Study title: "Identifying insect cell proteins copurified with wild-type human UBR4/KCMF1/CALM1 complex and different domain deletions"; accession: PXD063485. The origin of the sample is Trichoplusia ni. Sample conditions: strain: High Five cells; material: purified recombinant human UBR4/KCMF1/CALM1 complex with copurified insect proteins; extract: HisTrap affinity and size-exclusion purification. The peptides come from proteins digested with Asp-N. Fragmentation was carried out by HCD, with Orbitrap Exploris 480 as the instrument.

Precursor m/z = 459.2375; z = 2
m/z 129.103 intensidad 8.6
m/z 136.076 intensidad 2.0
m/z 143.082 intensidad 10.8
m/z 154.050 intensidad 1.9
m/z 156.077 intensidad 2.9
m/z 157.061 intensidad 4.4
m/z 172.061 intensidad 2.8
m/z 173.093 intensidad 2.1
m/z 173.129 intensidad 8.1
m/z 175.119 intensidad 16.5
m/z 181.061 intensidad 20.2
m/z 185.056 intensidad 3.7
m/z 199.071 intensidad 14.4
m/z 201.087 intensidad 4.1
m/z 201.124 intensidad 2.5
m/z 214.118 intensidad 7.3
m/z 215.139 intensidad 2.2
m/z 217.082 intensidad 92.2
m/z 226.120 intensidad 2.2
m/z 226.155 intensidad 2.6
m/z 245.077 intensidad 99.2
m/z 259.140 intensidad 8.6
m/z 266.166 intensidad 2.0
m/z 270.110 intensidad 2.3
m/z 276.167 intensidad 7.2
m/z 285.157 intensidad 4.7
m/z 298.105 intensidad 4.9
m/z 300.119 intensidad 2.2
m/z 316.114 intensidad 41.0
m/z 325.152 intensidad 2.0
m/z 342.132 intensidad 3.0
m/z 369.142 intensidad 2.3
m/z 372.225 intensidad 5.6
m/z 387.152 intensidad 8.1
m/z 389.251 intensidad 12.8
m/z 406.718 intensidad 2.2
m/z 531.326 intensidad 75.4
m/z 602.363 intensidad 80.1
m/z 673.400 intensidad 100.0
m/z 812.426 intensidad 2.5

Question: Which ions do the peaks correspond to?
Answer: 175.119: y1 +R | 276.167: y2 +T | 389.251: y3 +L | 531.326: y5 +AA | 266.166: y5(2+) | 602.363: y6 +A | 673.400: y7 +A | 245.077: b2 +DE | 316.114: b3 +A | 387.152: b4 +A | 259.140: y2-NH3 | 372.225: y3-NH3 | 298.105: b3-H2O | 369.142: b4-H2O | 217.082: a2 | 143.082: int. AA | 173.093: int. EA-CO | 201.087: int. EA | 214.118: int. AAA | 215.139: int. LT | 285.157: int. AAAA

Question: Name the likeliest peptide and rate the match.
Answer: DEAAAALTR (almost certain, 99%)